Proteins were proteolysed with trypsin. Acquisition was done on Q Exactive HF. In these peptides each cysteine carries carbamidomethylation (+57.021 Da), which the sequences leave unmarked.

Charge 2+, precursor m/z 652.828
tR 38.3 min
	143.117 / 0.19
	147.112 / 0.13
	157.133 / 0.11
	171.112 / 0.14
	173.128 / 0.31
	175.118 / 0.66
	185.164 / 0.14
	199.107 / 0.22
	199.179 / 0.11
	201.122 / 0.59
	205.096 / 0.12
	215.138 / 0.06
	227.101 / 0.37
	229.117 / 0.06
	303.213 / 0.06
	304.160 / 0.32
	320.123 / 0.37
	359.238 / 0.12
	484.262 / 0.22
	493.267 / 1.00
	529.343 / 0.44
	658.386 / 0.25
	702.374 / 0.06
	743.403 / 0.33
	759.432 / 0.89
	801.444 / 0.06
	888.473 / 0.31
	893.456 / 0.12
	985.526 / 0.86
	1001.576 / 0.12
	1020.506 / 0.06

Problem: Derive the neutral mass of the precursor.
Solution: The expression (m/z − 1.00728) × 2 evaluates to 1303.641 Da.

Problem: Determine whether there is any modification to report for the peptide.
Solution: Yes: deamidation on Q7.

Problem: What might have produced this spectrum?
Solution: FGDPETQ(+0.98)AVLAR
Probability correct: 99%

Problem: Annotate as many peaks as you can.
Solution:
- 143.117: int AV-CO
- 171.112: int AV
- 175.118: y1+
- 199.107: int PE-CO
- 205.096: b2+
- 227.101: int PE
- 320.123: b3+
- 359.238: y3+
- 484.262: y9-H2O++
- 493.267: y9++
- 529.343: y5+
- 658.386: y6+
- 759.432: y7+
- 888.473: y8+
- 985.526: y9+

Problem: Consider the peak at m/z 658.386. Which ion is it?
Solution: The peak at m/z 658.386 belongs to y6+, i.e. the last 6 residues (QAVLAR), charge 1+.